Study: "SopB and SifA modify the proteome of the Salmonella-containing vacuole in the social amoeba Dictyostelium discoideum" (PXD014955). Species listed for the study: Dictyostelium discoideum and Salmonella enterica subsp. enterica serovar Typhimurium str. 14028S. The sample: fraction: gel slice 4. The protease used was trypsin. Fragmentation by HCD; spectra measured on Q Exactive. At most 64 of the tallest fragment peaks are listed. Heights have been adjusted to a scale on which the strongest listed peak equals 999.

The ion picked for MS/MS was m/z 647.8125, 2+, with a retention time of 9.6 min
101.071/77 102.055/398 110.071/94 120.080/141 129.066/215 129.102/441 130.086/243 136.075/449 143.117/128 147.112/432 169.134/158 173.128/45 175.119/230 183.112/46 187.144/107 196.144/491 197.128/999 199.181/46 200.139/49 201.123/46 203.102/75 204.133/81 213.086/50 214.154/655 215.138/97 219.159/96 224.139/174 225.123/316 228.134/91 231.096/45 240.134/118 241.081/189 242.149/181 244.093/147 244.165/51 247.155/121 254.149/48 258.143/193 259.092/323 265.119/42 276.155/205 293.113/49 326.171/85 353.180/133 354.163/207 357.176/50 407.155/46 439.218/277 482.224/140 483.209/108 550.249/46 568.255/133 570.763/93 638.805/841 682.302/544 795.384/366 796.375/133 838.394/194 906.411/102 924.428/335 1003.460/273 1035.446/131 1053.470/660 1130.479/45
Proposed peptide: QIEEINEYEK (prob. 99%)
Elemental formula: C56H87N13O22
Calculated mass: 1293.6089 Da
Error: +1.2 ppm
Cleavages seen: 8 of 9
Residues whose order the peaks leave open: Q1-I2
Annotation: 101.071 = a1; 102.055 = imm(E); 129.102 = y1-H2O; 130.086 = y1-NH3; 136.075 = imm(Y); 147.112 = y1; 200.139 = internal-IN-CO; 214.154 = a2; 224.139 = b2-H2O; 225.123 = b2-NH3; 228.134 = internal-IN; 231.096 = internal-EE-CO; 241.081 = internal-EE-H2O; 242.149 = b2; 244.093 = internal-NE; 258.143 = y2-H2O; 259.092 = internal-EE; 265.119 = internal-EY-CO; 276.155 = y2; 293.113 = internal-EY; 353.180 = b3-H2O; 354.163 = b3-NH3; 357.176 = internal-EIN; 407.155 = internal-NEY; 439.218 = y3; 482.224 = b4-H2O; 483.209 = b4-NH3; 550.249 = y4-H2O; 568.255 = y4; 638.805 = precursor-H2O²⁺; 682.302 = y5; 795.384 = y6; 838.394 = b7-H2O; 906.411 = y7-H2O; 924.428 = y7; 1053.470 = y8